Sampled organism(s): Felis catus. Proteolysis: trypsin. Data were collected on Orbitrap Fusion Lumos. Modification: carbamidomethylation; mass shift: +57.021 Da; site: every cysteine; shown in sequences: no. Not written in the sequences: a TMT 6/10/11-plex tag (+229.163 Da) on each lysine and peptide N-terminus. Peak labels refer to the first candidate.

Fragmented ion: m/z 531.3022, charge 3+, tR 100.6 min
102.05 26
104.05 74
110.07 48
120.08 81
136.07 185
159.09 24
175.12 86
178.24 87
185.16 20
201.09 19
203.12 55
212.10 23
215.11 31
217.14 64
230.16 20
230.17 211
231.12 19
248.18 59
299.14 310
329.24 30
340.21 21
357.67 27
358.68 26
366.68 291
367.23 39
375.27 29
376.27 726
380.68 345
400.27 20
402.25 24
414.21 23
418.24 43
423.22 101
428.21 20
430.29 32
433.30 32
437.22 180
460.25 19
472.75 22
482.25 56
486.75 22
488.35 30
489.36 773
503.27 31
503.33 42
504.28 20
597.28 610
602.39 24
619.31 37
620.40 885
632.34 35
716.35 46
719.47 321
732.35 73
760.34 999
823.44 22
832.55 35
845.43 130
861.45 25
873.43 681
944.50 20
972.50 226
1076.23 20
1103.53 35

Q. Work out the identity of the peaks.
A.
104.05 immonium M
110.07 immonium H
136.07 immonium Y
203.12 int. VM-CO
230.17 cleaved tag
231.12 int. VM
299.14 b3^2
367.23 b1
376.27 y1
380.68 b4^2
428.21 b5-H2O^2
437.22 b5^2
482.25 b2
486.75 b6^2
489.36 y2
597.28 b3
602.39 y3-H2O
620.40 y3
719.47 y4
732.35 a4
760.34 b4
832.55 y5
845.43 a5
873.43 b5
944.50 a6
972.50 b6
1103.53 b7

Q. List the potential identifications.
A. HDDYLVMLK - 99%

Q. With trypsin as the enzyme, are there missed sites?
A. No, none.